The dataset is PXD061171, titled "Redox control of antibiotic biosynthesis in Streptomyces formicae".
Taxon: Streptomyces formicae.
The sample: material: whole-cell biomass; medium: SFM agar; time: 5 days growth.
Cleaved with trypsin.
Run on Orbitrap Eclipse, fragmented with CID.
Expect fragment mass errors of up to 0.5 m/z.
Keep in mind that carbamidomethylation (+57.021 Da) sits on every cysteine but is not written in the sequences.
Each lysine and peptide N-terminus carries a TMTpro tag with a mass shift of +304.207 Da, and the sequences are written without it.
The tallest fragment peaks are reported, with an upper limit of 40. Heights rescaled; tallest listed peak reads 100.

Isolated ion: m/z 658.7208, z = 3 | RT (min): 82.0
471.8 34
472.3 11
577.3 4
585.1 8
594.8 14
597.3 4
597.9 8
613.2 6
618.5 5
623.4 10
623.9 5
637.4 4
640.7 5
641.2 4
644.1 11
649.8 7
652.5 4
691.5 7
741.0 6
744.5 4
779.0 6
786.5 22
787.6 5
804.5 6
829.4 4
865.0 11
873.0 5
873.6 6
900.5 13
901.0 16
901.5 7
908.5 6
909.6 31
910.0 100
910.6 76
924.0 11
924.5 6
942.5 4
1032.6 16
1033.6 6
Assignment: LTATLLDRPAMLGAAR (99%)
Modifications: only the fixed ones
Precursor mass error: -0.5 ppm
Matched intensity: 30%
Protein match: O-methyltransferase (KY5_6675, A0A291QJR9)
Protein positions: 193-208
Species: Streptomyces formicae
Neutral mass: 1973.141 Da
Annotation: y9++ 471.8 | b8++ 594.8 | y6 618.5 | b4 691.5 | b11++ 744.5 | y15++ 779.0 | y8 786.5 | y8 isotope 787.6 | b5 804.5 | b14++ 865.0 | b15++ 901.0 | y9 942.5 | b7 1032.6 | b7 isotope 1033.6